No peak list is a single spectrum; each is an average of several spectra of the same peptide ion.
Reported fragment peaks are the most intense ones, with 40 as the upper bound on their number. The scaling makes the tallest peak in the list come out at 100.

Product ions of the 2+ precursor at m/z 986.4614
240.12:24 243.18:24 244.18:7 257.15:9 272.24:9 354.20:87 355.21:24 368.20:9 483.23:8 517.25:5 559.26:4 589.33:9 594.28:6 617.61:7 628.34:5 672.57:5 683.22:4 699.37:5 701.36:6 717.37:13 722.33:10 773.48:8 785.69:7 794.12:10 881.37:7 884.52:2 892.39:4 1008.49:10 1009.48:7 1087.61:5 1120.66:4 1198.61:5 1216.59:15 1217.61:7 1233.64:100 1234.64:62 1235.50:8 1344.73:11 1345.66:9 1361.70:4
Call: QQQ[+0.9840]PQQPQQYQQGQEK
Reliability: 0.65
Other possibilities: QQQPQ[+0.9840]QPQQYQQGQEK (0.20); QQ[+0.9840]QPQQPQQYQQGQEK (0.05); Q[+0.9840]QQPQQPQQYQQGQEK (0.05)
The fragments leave the site open.
Protein: 50 kDa gamma-zein (GRMZM2G138689, C0P381)
Protein positions: 148-163
Species: Zea mays
Assigned peaks (first sequence): 240.12 b2-NH3+, 257.15 b2+, 368.20 b3-H2O+, 483.23 b4+, 589.33 y5+, 594.28 b5-NH3+, 617.61 y10++, 699.37 y6-H2O+, 717.37 y6+, 722.33 b6-NH3+, 794.12 y13++, 1008.49 y8+, 1009.48 y8+ isotope, 1216.59 y10-NH3+, 1217.61 y10-NH3+ isotope, 1233.64 y10+, 1234.64 y10+ isotope, 1344.73 y11-NH3+, 1345.66 y11-NH3+ isotope, 1361.70 y11+

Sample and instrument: Species: Zea mays. MS2 fragmentation method: HCD. Fragments were measured at unit resolution, so match them within 0.5 m/z.